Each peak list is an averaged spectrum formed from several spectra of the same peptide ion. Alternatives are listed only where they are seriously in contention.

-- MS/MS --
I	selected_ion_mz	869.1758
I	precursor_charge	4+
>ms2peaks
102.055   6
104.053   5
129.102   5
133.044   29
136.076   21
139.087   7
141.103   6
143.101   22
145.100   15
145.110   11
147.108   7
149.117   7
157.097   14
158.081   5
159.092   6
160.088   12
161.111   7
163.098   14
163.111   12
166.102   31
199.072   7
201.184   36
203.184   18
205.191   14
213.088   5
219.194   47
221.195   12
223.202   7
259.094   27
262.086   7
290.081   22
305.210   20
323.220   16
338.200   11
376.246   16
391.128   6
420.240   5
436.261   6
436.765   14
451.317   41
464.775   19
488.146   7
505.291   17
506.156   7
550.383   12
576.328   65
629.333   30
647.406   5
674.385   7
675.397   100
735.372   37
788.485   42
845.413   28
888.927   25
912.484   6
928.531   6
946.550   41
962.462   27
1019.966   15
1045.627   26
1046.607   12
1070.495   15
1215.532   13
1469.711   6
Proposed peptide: (itraq8)-AEAVITGVC(cam)ETDFSGYPDC(cam)RDEFVK(itraq8)
Certainty: 99%
Modifications: an iTRAQ 8-plex tag on the N-terminus, carbamidomethylation on C9, carbamidomethylation on C19 and an iTRAQ 8-plex tag on K25 | Chemical formula: C137[13C]14H233N37[15N]2O50S2 | Explained intensity: 60% | Backbone bonds with an ion: 16 of 24 | Taxon: Escherichia coli
Fragment annotation: Imm-E 102.055; GV-28 internal 129.102; Imm-C(cam) 133.044; Imm-Y 136.076; GV internal 157.097; PD internal 213.088; C(cam)E-28 internal 262.086; C(cam)E internal 290.081; cleaved tag 305.210; b1 376.246; C(cam)ET internal 391.128; y1 451.317; b2 505.291; C(cam)ETD internal 506.156; y2 550.383; b3 576.328; y7^2+ 629.333; a4 647.406; b4 675.397; y9^2+ 735.372; b5 788.485; y11^2+ 845.413; y12^2+ 888.927; b7-18 928.531; b7 946.550; y13^2+ 962.462; y14^2+ 1019.966; b8 1045.627; y15^2+ 1070.495

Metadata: Sample organism: Escherichia coli. Fragmented using HCD.